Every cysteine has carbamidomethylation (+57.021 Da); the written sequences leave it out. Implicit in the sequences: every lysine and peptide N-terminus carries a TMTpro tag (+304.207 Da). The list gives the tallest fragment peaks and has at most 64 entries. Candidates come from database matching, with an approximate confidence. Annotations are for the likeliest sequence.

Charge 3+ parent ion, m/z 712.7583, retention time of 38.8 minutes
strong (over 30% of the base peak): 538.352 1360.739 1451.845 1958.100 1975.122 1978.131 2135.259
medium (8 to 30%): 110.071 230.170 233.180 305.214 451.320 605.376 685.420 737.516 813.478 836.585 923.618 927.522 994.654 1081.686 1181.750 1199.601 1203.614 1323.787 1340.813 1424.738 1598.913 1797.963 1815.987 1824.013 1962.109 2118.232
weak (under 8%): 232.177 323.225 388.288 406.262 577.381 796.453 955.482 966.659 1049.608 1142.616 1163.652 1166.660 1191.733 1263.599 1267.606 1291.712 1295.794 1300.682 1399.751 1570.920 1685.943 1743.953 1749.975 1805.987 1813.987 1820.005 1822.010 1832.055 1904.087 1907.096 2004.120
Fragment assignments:
* 305.214 = tag ion
* 451.320 = y1
* 538.352 = y2
* 605.376 = b6 2+
* 685.420 = y3
* 737.516 = b1
* 796.453 = y4-NH3
* 813.478 = y4
* 836.585 = b2
* 923.618 = b3
* 927.522 = y5
* 966.659 = a4
* 994.654 = b4
* 1081.686 = b5
* 1142.616 = y7
* 1191.733 = b6-H2O
* 1295.794 = a7
* 1300.682 = y9
* 1323.787 = b7
* 1399.751 = y10
* 1451.845 = b8
* 1570.920 = a9
* 1598.913 = b9
* 1685.943 = b10
First choice: KVSASQNQFSK (prob. 99%)
Elemental formula: C76[13C]21H161N19[15N]6O27 | Matched intensity: 31% | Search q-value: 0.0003 | Order not shown by the fragments: none

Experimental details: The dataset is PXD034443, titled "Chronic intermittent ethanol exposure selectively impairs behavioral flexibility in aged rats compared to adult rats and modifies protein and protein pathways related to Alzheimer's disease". Source species: Rattus norvegicus. Sample details: material: hippocampus; time: aged (70 weeks old at start); tmt mix: ethanol gavage and water gavage rats; fraction: 18. Digested with trypsin. Measurements were performed with Q Exactive HF as the instrument.